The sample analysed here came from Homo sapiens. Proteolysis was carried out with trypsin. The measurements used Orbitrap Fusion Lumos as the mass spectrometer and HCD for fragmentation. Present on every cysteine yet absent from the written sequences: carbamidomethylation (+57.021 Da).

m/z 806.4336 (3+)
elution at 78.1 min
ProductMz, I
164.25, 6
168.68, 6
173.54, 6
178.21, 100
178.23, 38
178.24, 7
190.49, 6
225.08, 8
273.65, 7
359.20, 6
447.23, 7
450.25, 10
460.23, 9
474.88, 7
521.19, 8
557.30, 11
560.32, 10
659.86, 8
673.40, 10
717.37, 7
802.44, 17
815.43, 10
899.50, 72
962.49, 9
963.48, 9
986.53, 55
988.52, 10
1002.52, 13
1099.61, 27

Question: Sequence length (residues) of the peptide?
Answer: 21 amino acid residues.

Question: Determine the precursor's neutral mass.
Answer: It comes to 2416.279 Da, via (m/z − 1.00728) × 3.

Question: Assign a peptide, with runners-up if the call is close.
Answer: MAKEELLFGGK[+114.0429]LSPELLNTGR (prob. 0.98)

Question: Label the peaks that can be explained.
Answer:
447.23: y4
450.25: y8++
460.23: b4
560.32: y5
659.86: b11++
673.40: y6
802.44: y7
815.43: b7
899.50: y8
962.49: b8
986.53: y9
1099.61: y10

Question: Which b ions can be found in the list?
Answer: b4, b7, b8 and b11.

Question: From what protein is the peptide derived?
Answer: Hexokinase-2 (HK2, P52789), residues 313 to 333.

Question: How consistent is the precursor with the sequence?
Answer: Calculated m/z 806.4334 implies an error of +0.2 ppm.